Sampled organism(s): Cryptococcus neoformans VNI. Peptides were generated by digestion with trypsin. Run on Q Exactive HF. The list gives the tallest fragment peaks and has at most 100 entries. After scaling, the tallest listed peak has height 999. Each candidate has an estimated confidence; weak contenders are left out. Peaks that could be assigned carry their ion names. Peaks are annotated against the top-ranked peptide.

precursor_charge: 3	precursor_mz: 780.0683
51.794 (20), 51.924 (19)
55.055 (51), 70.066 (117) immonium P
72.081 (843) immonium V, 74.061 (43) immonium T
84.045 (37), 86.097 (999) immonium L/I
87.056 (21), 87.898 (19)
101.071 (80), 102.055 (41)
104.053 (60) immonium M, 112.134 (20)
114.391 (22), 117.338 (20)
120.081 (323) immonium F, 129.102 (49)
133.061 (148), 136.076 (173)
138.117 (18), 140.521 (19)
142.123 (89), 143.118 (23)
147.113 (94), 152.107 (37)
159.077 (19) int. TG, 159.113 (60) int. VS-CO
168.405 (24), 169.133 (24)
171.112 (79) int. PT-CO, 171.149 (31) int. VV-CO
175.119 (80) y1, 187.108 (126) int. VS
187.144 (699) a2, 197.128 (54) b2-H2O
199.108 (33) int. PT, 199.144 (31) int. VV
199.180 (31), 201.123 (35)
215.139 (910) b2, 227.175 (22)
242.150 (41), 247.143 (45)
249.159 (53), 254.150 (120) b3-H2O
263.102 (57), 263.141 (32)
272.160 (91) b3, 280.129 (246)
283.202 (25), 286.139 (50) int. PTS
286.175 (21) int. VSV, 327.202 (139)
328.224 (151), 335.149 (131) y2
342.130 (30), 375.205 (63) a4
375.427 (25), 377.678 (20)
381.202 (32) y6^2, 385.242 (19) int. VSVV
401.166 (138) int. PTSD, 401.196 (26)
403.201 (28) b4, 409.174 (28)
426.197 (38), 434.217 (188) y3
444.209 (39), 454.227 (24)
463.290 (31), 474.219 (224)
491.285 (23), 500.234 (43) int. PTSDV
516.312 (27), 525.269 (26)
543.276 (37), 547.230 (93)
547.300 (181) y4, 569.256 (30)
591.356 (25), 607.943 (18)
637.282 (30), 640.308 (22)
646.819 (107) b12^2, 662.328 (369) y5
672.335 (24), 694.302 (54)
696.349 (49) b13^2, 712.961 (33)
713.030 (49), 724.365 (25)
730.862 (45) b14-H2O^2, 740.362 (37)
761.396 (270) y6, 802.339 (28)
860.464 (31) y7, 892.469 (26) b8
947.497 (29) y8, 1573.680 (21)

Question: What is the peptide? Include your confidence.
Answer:
- LTGMSFRVPTSDVSVVDLVC[Carbamidomethyl]R	99%
Further peaks fit a co-eluting peptide: TLLYGGIFGYPDDK (2+), giving y1 147.113, b3 328.224, y4 474.219, b4 491.285, y5 637.282, y6 694.302